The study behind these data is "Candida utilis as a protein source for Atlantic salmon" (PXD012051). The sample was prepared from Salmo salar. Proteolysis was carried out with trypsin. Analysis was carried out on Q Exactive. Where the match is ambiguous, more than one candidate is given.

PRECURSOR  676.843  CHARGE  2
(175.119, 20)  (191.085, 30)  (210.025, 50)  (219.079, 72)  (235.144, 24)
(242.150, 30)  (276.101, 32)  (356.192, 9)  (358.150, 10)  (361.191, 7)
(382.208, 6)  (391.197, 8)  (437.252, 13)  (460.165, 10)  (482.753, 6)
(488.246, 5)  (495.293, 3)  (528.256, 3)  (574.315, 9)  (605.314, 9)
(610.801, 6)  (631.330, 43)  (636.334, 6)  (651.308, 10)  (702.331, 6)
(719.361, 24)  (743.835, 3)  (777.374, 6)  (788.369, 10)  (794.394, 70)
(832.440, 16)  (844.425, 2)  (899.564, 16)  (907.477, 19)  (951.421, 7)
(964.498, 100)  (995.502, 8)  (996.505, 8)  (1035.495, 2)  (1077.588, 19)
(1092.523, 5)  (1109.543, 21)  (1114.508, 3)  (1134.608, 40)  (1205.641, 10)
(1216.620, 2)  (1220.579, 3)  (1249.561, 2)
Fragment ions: 175.12 (y1), 437.25 (y3), 631.33 (y5), 794.39 (y6), 907.48 (y7), 964.50 (y8), 482.75 (y8^2+), 1077.59 (y9), 1134.61 (y10), 1205.64 (y11), 219.08 (b2), 276.10 (b3), 777.37 (y6-NH3), 382.21 (b5-CH4SO), 495.29 (b6-CH4SO), 191.09 (a2), 242.15 (internal AGL), 358.15 (internal YGH), 391.20 (internal GLYG)
Peptide: M(ox)AGLGLYGHYVR
Estimated confidence: 99%
Calculated monoisotopic mass: 1351.6707 Da | Intensity explained: 65% | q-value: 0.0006 | Order not fixed by the main ion series: G8-H9, Y10-V11